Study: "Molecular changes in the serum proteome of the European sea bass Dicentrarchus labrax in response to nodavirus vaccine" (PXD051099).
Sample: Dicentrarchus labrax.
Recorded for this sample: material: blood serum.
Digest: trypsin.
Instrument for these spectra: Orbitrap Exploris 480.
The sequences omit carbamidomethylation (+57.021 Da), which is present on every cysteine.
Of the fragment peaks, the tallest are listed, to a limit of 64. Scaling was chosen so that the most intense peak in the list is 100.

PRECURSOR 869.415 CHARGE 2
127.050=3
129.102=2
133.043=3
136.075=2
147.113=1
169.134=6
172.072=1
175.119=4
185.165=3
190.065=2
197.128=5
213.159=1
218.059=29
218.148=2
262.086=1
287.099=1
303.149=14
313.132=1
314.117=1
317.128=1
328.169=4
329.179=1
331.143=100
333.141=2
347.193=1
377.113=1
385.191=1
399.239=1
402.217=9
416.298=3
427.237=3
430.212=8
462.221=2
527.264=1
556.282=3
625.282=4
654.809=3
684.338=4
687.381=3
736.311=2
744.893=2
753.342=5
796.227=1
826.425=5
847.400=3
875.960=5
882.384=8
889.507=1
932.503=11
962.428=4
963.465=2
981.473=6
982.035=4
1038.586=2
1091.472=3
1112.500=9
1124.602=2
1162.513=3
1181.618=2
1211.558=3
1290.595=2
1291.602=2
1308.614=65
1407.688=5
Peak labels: 129.102 y1-H2O; 133.043 a1; 136.075 imm(Y); 147.113 y1; 169.134 int VP-CO; 185.165 int LV-CO; 190.065 a2; 197.128 int VP; 213.159 int LV; 218.059 b2; 218.148 y2; 303.149 a3; 313.132 b3-H2O; 328.169 int PVM; 329.179 y3-H2O; 331.143 b3; 347.193 y3; 402.217 a4; 427.237 int VPVM; 430.212 b4; 462.221 y4; 527.264 b5; 556.282 int PVMVE; 625.282 y5; 654.809 y11++; 684.338 int PVMVEQ; 736.311 y6-NH3; 753.342 y6; 882.384 y7; 1112.500 y9; 1211.558 y10; 1290.595 y11-H2O; 1291.602 y11-NH3; 1308.614 y11; 1407.688 y12
Candidate sequences:
1) CGLVPVMVEQYDEAK - 99%
Modifications: only the fixed ones
Formula: C75H120N18O25S2
Monoisotopic mass: 1736.8113 Da
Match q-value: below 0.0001
Precursor neutral mass: 1736.815 Da